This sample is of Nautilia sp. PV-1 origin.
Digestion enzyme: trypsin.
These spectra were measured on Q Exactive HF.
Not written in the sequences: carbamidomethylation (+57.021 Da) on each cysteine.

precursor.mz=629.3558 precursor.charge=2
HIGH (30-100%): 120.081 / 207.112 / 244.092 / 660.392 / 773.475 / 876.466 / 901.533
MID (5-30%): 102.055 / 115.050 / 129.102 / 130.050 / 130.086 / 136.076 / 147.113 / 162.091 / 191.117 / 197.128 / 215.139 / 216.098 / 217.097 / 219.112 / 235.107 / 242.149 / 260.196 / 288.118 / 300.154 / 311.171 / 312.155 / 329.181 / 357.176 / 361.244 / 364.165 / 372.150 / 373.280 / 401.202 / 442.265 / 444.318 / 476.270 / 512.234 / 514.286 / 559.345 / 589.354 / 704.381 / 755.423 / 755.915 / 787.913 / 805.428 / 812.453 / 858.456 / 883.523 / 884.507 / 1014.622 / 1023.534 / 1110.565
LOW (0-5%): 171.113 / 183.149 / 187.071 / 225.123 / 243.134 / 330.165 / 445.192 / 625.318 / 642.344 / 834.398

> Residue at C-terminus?
Lysine, K.

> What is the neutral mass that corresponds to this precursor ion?
Evaluating 2 × (m/z − 1.00728) gives 1256.697 Da.

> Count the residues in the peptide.
Residue count: 12.

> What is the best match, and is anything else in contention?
{"GGEIQLTDALLK": 0.99}

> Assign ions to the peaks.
[(244.09, "b3"), (773.48, "y7"), (901.53, "y8"), (660.39, "y6"), (884.51, "y8-NH3"), (115.05, "b2"), (147.11, "y1"), (260.20, "y2"), (329.18, "a4"), (401.20, "LTDA internal"), (444.32, "y4"), (102.06, "imm(E)"), (357.18, "b4"), (1014.62, "y9"), (559.35, "y5"), (883.52, "y8-H2O"), (129.10, "y1-H2O"), (288.12, "TDA internal"), (442.27, "y8-H2O++"), (373.28, "y3"), (312.16, "LTD-H2O internal"), (130.09, "y1-NH3"), (216.10, "a3"), (300.15, "GEI internal"), (330.17, "LTD internal")]

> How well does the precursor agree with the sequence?
The calculated m/z comes out at 629.3561, for an error of -0.5 ppm.

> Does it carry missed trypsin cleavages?
No, none.

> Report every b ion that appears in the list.
b2, b3 and b4.

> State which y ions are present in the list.
y1, y2, y3, y4, y5, y6, y7, y8 and y9.